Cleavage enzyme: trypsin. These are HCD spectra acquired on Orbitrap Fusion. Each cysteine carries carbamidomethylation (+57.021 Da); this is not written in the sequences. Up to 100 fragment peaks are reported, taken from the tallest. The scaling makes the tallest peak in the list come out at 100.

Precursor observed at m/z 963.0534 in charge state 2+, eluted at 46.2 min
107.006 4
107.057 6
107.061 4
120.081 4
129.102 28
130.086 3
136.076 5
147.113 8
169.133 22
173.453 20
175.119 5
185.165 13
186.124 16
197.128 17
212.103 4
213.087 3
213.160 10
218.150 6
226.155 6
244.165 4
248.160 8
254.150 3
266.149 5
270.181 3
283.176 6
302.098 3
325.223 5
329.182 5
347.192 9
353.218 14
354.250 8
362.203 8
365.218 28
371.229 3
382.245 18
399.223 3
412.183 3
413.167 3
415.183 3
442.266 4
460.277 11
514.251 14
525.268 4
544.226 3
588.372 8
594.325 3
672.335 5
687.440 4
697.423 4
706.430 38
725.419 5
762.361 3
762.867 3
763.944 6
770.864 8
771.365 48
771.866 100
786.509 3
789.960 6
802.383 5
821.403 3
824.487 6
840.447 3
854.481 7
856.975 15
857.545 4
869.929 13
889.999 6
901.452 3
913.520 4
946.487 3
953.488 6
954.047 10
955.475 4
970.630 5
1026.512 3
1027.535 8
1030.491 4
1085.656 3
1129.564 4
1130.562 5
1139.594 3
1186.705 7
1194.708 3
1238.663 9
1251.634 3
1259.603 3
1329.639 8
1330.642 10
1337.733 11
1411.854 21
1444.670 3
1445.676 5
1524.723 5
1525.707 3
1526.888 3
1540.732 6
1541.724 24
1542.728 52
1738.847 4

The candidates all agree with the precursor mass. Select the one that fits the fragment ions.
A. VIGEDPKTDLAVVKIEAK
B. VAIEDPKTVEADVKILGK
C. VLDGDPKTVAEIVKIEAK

VIGEDPKTDLAVVKIEAK, option A.

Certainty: 99%
Explained peaks: 706.430 is y13++; 129.102 is y1-H2O; 1411.854 is y13; 856.975 is y16++; 514.251 is b5; 185.165 is a2; 1337.733 is b13; 460.277 is y4; 213.160 is b2; 954.047 is precursor-H2O++; 347.192 is y3; 1238.663 is b12; 588.372 is y5; 147.113 is y1; 1186.705 is y11; 854.481 is b16++; 763.944 is y14++; 218.150 is y2; 789.960 is b15++; 889.999 is b17++; 329.182 is y3-H2O; 970.630 is y9; 697.423 is y13-H2O++; 857.545 is y8; 955.475 is b9; 442.266 is y4-H2O; 687.440 is y6; 913.520 is y17++; 371.229 is a4; 1526.888 is y14; 415.183 is internal-IGED; 1139.594 is b11; 786.509 is y7; 302.098 is internal-GED; 130.086 is y1-NH3; 1085.656 is y10; 840.447 is b8; 270.181 is b3; 399.223 is b4